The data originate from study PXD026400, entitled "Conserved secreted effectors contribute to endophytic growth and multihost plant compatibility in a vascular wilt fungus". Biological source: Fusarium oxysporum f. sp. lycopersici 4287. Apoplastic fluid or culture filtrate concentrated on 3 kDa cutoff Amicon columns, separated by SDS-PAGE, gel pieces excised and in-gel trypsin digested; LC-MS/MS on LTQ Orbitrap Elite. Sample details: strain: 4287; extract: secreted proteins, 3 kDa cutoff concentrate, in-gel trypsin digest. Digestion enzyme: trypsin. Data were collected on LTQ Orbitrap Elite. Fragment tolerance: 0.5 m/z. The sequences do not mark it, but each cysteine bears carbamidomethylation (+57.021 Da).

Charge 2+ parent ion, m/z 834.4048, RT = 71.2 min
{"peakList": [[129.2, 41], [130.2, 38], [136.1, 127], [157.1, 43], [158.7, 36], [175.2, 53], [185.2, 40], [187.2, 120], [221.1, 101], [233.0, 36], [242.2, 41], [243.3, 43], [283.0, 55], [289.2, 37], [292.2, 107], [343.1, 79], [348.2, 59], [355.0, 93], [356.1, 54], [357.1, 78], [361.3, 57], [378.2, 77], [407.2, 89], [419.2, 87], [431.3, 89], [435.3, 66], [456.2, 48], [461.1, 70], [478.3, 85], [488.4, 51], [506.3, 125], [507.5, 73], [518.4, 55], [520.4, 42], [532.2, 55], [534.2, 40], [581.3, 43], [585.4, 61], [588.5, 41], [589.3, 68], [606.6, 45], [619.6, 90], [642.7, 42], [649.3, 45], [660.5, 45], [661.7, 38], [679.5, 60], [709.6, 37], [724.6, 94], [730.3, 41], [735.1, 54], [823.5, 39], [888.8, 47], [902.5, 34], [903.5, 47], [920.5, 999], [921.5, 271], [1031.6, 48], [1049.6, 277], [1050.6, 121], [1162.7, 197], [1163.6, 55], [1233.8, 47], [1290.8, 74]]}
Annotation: 136.1 immonium Y | 175.2 y1 | 187.2 a2 | 289.2 y3 | 378.2 b3 | 407.2 a4 | 431.3 y5 | 435.3 b4 | 478.3 a5 | 488.4 b5-H2O | 506.3 b5 | 532.2 y6 | 585.4 y7-H2O | 619.6 b6 | 660.5 y8 | 823.5 y9 | 902.5 y10-H2O | 903.5 y10-NH3 | 920.5 y10 | 921.5 y10 13C | 1031.6 y11-H2O | 1049.6 y11 | 1050.6 y11 13C | 1162.7 y12 | 1163.6 y12 13C | 1233.8 y13
Candidates, best first:
  DVYGALEPYGATAAGGR [0.99]
Elemental formula: C73H110N20O25
Theoretical neutral mass: 1666.7951 Da
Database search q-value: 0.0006
Protein match: FAD-binding PCMH-type domain-containing protein (FOXG_08948, A0A0J9V8S8)
Location: 137-153
Taxon: Fusarium oxysporum
Stretches of unproven order: D1-Y3, G10-A11